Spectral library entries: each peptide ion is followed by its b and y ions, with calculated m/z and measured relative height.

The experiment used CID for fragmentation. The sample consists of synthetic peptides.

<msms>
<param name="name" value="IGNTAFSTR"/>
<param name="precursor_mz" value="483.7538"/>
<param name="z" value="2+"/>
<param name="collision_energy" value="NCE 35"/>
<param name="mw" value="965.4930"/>
<Mz>171.113 175.119 255.637 276.167 285.156 341.680 363.199 386.203 398.701 427.212 457.241 510.267 581.304 604.309 682.352 796.395 853.416</Mz>
<I>0.062 0.021 0.031 0.052 0.093 0.041 0.268 0.196 0.103 0.021 0.227 1.000 0.670 0.041 0.227 0.217 0.227</I>
<label>"b2" "y1" "y4^2" "y2" "b3" "y6^2" "y3" "b4" "y7^2" "y8^2" "b5" "y4" "y5" "b6" "y6" "y7" "y8"</label>
</msms>

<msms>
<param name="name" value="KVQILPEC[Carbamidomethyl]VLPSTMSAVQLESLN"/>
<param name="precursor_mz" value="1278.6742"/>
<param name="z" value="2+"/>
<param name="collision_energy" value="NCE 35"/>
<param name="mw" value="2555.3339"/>
<Mz>469.313 575.304 582.397 703.362 798.928 802.430 808.493 927.497 960.500 968.523 991.526 1048.068 1067.592 1091.540 1112.589 1156.105 1180.676 1192.588 1212.647 1364.761 1376.673 1465.808 1489.757 1596.849 1683.881 1748.856 1754.918 1853.986 1974.951 1982.045</Mz>
<I>0.030 0.010 0.190 0.030 0.020 0.030 0.030 0.020 0.020 0.030 0.030 0.050 0.200 0.050 0.110 0.070 1.000 0.030 0.180 0.040 0.480 0.050 0.100 0.100 0.040 0.010 0.070 0.170 0.200 0.050</I>
<label>"b4" "y5" "b5" "y6" "b14^2" "y7" "b7" "b17^2" "y9" "b8" "b18^2" "b19^2" "b9" "y10" "b20^2" "b21^2" "b10" "y11" "b22^2" "b12" "y13" "b13" "y14" "b14" "b15" "y16" "b16" "b17" "y18" "b18"</label>
</msms>

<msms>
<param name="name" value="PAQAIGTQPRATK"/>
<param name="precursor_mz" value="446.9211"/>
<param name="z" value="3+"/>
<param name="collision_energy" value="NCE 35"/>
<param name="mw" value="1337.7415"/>
<Mz>147.113 169.097 286.679 297.156 350.709 368.193 401.233 429.743 481.277 486.285 521.804 538.298 546.301 572.352 585.833 596.825 621.352 700.410 858.479</Mz>
<I>0.010 0.120 0.030 0.170 0.020 0.180 0.040 0.340 0.070 0.350 0.400 0.020 0.020 0.150 1.000 0.100 0.600 0.020 0.030</I>
<label>"y1" "b2" "y5^2" "b3" "y6^2" "b4" "y7^2" "y8^2" "b5" "y9^2" "y10^2" "b6" "b11^2" "y5" "y11^2" "b12^2" "y12^2" "y6" "y8"</label>
</msms>

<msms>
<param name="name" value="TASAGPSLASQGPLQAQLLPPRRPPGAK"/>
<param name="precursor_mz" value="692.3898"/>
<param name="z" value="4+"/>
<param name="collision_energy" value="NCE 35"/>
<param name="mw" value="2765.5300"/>
<Mz>260.124 313.193 331.161 388.183 488.296 510.307 544.838 580.353 599.360 601.380 625.378 642.046 665.409 671.057 700.928 732.431 756.389 761.441 764.957 766.761 781.479 793.792 799.112 812.799 821.499 831.463 836.478 843.421 850.470 865.489 870.026 874.149 878.532 889.168 898.536 962.566 971.479 1006.082 1028.501 1041.600 1125.553</Mz>
<I>0.010 0.030 0.020 0.020 0.180 0.010 0.050 0.210 0.140 0.030 0.030 0.100 0.080 0.150 0.080 0.040 0.040 0.030 0.090 0.020 0.020 0.390 0.020 0.630 0.020 0.060 0.280 0.020 0.020 1.000 0.290 0.020 0.020 0.030 0.410 0.050 0.010 0.070 0.020 0.020 0.010</I>
<label>"b3" "y6^2" "b4" "b5" "y9^2" "y14^3" "y10^2" "y16^3" "y17^3" "y11^2" "y6" "y18^3" "y12^2" "y19^3" "y13^2" "y21^3" "b9" "y22^3" "y14^2" "b23^3" "y7" "y23^3" "b24^3" "y24^3" "y15^2" "b25^3" "y25^3" "b10" "b26^3" "y26^3" "y16^2" "b27^3" "y8" "y27^3" "y17^2" "y18^2" "b11" "y19^2" "b12" "y20^2" "b13"</label>
</msms>

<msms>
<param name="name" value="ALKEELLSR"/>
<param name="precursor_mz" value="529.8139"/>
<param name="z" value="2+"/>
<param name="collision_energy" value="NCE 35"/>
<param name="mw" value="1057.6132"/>
<Mz>175.119 185.128 262.151 313.223 375.235 437.753 442.266 488.319 494.295 571.309 617.362 684.393 746.404 797.477 874.499 884.509</Mz>
<I>0.030 0.030 0.090 0.050 0.100 1.000 0.150 0.180 0.140 0.060 0.370 0.050 0.820 0.060 0.200 0.030</I>
<label>"y1" "b2" "y2" "b3" "y3" "y7^2" "b4" "y4" "y8^2" "b5" "y5" "b6" "y6" "b7" "y7" "b8"</label>
</msms>